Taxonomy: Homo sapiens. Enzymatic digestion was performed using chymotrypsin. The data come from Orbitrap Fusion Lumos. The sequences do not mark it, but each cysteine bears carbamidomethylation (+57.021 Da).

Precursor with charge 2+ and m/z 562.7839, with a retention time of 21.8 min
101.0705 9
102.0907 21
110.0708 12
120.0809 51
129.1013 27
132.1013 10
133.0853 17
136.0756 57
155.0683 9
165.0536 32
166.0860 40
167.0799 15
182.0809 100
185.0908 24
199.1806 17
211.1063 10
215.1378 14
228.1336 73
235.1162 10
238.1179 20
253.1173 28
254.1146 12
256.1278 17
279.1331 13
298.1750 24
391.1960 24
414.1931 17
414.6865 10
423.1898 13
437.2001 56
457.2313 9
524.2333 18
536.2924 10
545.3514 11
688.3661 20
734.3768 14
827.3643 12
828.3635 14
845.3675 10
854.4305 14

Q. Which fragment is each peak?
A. 182.0809: y1 +Y, 253.1173: y2 +A, 437.2001: y4 +PS, 524.2333: y5 +S, 734.3768: y7 +PL, 228.1336: b2 +VQ, 391.1960: b3 +Y, 688.3661: b6 +PLS, 211.1063: b2-NH3, 854.4305: b8-H2O, 167.0799: internal SP-H2O, 185.0908: internal SP, 238.1179: internal PSA-H2O, 256.1278: internal PSA, 298.1750: internal PLS, 101.0705: imm(Q), 136.0756: imm(Y)

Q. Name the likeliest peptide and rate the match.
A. VQYPLSPSAY
P(correct): 99%